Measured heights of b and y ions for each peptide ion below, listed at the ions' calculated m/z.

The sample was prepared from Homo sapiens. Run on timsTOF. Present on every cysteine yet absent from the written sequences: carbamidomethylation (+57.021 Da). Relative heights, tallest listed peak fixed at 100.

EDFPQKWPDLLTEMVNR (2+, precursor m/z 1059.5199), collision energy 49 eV
489.198(15) b4
617.257(100) b5
745.352(62) b6
749.361(78) y6
931.431(68) b7
975.529(44) y8
1028.484(86) b8
1187.609(54) y10
1373.688(67) y11

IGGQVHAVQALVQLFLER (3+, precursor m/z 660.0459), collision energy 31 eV
304.162(33) y2
403.232(77) y6++
417.246(70) y3
445.746(83) b9++
481.264(63) b10++
537.806(81) b11++
564.314(62) y4
587.341(92) b12++
592.320(59) b6
651.370(66) b13++
677.398(70) y5
707.912(55) b14++
762.426(48) b8
762.438(69) y13++
805.457(83) y6
890.484(31) b9
904.513(47) y16++
904.525(56) y7
933.023(71) y17++
961.521(49) b10
1017.609(44) y8
1074.605(59) b11
1088.646(63) y9
1173.674(100) b12

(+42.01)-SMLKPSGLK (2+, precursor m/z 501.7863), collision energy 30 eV
260.197(28) y2
261.090(47) b2
317.218(39) y3
374.174(47) b3
404.250(43) y4
501.303(100) y5
502.269(66) b4
599.322(41) b5
629.398(52) y6
742.482(30) y7
743.376(61) b7
873.523(21) y8

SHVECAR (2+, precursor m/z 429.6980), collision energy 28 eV
225.098(26) b2
324.167(22) b3
406.187(26) y3
535.229(48) y4
634.298(100) y5
771.357(29) y6

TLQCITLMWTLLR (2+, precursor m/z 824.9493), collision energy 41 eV
401.287(7) y3
502.335(28) y4
503.228(72) b4
688.414(100) y5
819.455(36) y6
932.539(31) y7
1033.586(19) y8
1146.670(38) y9
1306.701(31) y10

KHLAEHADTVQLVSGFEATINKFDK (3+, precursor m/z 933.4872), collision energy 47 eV
409.208(28) y3
502.251(43) b9++
615.815(100) b11++
635.327(38) y11++
651.346(26) y5
672.357(84) b12++
765.407(35) b14++
865.478(29) y7
902.448(30) b8
967.492(35) b18++
1269.647(5) y11
1455.748(17) y13

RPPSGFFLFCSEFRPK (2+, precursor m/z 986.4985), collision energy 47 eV
244.166(86) y2
547.335(100) y4
642.336(67) b6
676.378(59) y5
923.440(61) y7
1070.509(66) y8
1209.587(55) b10
1330.661(25) y10